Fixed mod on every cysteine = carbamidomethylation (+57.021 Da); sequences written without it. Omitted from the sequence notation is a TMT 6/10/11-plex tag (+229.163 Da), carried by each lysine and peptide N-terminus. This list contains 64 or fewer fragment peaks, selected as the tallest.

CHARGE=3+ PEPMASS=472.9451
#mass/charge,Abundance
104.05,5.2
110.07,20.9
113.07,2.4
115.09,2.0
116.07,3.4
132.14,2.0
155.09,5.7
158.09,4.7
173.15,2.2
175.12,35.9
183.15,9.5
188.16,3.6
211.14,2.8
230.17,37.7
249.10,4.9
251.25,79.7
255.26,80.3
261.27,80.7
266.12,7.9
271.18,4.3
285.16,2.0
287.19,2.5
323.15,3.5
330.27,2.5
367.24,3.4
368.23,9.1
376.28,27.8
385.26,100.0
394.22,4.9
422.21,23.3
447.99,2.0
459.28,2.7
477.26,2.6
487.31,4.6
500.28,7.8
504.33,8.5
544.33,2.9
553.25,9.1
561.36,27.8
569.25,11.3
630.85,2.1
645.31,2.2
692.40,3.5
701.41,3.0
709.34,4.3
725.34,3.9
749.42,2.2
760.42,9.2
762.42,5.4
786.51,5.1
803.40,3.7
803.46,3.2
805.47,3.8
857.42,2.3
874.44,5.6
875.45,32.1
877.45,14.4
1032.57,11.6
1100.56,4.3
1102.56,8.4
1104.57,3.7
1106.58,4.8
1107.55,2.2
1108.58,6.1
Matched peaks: 175.12 -> y1 +R, 385.26 -> y3 +PI, 500.28 -> y4 +D, 287.19 -> b1 +G, 459.28 -> b5 2+, 1032.57 -> b6 +D, 158.09 -> y1-NH3, 271.18 -> y2-NH3, 367.24 -> y3-H2O, 368.23 -> y3-NH3, 230.17 -> whole tag
Match: GKGTDDPIR
Confidence: 98%
Molecular formula: C55[13C]8H107N15[15N]2O19; Explained intensity: 27%; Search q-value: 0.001; Protein match: Dynein heavy chain, axonemal (MGAL_10B002920, A0A8B6BVQ6); Protein positions: 18-26; Observed mass: 1415.813 Da; Stretches of unproven order: K2-D5, P7-I8

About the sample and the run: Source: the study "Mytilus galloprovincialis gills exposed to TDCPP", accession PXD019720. The sample originates from Mytilus galloprovincialis. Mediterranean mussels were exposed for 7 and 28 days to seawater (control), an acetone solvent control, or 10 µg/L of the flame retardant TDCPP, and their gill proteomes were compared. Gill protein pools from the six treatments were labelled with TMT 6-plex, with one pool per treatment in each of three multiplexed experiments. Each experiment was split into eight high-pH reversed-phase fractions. Recorded for this sample: run type: fraction series; material: gills; mixed conditions: control, solvent control (acetone) and TDCPP 10 µg/L at 7 and 28 days; extract: high pH reversed-phase peptide fraction; fraction: fraction 4. Enzymatic digestion was performed using trypsin. Mass spectrometer: LTQ Orbitrap Elite.